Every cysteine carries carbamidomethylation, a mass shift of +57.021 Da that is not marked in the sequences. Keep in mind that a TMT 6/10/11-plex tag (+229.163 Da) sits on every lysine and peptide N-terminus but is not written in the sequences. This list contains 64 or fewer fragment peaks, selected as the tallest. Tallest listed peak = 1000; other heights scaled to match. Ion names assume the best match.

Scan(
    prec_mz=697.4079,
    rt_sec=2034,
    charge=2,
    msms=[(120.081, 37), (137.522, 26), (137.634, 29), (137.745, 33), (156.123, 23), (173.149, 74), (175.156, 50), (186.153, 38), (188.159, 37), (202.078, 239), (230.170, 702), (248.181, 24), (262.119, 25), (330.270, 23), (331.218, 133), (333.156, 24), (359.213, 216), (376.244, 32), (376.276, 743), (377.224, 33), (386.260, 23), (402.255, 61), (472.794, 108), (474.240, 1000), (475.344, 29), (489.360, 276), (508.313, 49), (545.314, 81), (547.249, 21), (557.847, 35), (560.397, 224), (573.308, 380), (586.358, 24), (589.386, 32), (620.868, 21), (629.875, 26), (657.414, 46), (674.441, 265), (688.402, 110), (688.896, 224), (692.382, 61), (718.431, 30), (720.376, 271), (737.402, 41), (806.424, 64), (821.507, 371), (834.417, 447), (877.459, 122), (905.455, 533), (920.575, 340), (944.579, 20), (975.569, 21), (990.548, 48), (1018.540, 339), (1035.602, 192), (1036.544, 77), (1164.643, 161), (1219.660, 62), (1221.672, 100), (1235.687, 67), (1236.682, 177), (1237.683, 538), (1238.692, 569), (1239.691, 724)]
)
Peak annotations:
* 376.28 = y1 +K
* 489.36 = y2 +I
* 560.40 = y3 +A
* 674.44 = y4 +N
* 821.51 = y5 +F
* 920.58 = y6 +V
* 1035.60 = y7 +D
* 359.21 = b1 +E
* 474.24 = b2 +D
* 573.31 = b3 +V
* 720.38 = b4 +F
* 834.42 = b5 +N
* 905.46 = b6 +A
* 1018.54 = b7 +I
* 657.41 = y4-NH3
* 331.22 = a1
* 545.31 = a3
* 692.38 = a4
* 806.42 = a5
* 877.46 = a6
* 990.55 = a7
* 688.40 = p-H2O²⁺
* 688.90 = p-NH3²⁺
* 262.12 = internal FN
* 333.16 = internal FNA
* 120.08 = F immonium
* 230.17 = whole tag
Candidate peptides:
#1 EDVFNAIK, 0.99
Calculated mass: 1392.8019 Da; Mass error: -0.4 ppm; Share of listed intensity explained: 66%; Bonds covered: 7 of 7; Protein match: DUF1572 domain-containing protein (EU348_01275, A0A411DHK4); Location: 80-87; Observed mass: 1392.801 Da

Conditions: The biological material was derived from Chryseobacterium sp. P567. Sample details: strain: WX1; material: cells; time: 24 h; medium: doxycycline degradation medium. The peptides result from digestion with trypsin. For these measurements the instrument was Orbitrap Exploris 480 and fragmentation was done by HCD.